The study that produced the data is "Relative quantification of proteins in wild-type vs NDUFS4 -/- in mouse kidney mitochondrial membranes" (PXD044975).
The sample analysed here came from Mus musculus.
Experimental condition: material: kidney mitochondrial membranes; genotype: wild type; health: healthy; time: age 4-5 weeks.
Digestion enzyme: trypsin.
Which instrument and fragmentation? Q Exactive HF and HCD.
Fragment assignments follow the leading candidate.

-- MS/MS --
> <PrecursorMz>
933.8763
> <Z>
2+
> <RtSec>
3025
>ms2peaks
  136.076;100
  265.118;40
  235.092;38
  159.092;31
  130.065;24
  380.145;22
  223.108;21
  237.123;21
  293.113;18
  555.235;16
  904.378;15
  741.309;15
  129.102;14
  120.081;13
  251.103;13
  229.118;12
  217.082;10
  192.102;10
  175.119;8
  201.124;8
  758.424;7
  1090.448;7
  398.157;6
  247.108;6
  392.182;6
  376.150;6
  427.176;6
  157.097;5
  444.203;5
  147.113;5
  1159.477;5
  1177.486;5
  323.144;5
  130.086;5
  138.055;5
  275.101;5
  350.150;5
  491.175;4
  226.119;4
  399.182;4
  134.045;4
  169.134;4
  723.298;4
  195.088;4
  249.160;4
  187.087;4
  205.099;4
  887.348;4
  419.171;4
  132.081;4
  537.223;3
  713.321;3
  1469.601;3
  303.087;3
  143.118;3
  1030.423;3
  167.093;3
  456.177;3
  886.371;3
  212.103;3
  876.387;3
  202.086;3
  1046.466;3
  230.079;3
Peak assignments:
134.045: y(1)
136.076: imm(Y)
159.092: imm(W)
167.093: GH-CO internal
195.088: GH internal
205.099: a(2)
217.082: y(2)-H2O
223.108: SY-CO internal
235.092: y(2)
237.123: YT-CO internal
247.108: YT-H2O internal
251.103: SY internal
265.118: YT internal
275.101: YE-H2O internal
293.113: YE internal
323.144: GHQ internal
350.150: WY internal
380.145: y(3)-H2O
398.157: y(3)
399.182: a(4)
427.176: b(4)
456.177: YEY internal
537.223: b(5)-H2O
555.235: b(5)
713.321: a(6)
723.298: b(6)-H2O
741.309: b(6)
876.387: a(7)
886.371: b(7)-H2O
887.348: b(7)-NH3
904.378: b(7)
1090.448: b(8)
1159.477: b(9)-H2O
1177.486: b(9)
1469.601: b(11)
Sequence: TMGHQWYWSYEYTD
Confidence in the match: confident, 99%
PTMs: none
Precursor mass error: +1.3 ppm
Bonds covered: 9 of 13
Neutral mass: 1865.738 Da
Termini: one end was not made by the enzyme